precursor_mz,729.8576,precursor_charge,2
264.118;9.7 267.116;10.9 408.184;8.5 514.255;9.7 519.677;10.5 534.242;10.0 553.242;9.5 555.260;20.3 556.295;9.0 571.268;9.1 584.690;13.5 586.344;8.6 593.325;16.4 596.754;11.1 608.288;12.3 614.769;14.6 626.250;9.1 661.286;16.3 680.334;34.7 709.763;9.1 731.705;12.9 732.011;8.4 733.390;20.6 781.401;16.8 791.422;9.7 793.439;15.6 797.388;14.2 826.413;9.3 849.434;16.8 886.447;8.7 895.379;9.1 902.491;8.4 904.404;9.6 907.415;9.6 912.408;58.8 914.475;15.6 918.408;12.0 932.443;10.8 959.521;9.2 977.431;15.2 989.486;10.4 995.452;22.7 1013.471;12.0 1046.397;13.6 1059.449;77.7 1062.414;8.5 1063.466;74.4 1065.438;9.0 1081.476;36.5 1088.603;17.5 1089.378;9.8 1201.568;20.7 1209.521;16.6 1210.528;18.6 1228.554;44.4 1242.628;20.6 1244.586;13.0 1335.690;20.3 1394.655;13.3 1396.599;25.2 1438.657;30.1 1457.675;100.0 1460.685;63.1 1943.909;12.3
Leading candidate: SEGEFKQTSSFLV
Estimated confidence: highly likely, 90%
Modifications: none | Molecular formula: C65H99N15O23 | Theoretical neutral mass: 1457.7038 Da | Error: -2.2 ppm | Intensity explained: 22% | Protein: Junctional adhesion molecule A (F11R, Q9Y624) | Stretches of unproven order: S1-E2, G3-K6, Q7-T8, L12-V13
Ions assigned:
614.77 → b11^2
661.29 → b6-17
781.40 → y7
907.42 → b8
977.43 → b9-17
1063.47 → b10-18
1081.48 → b10
1210.53 → b11-18
1228.55 → b11
1242.63 → y11

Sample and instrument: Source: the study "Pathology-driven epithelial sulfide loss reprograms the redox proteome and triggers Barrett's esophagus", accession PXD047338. Organism(s): Homo sapiens. The sample: material: esophageal biopsy. Digestion enzyme: trypsin. Measurements were performed with timsTOF Pro 2 as the instrument.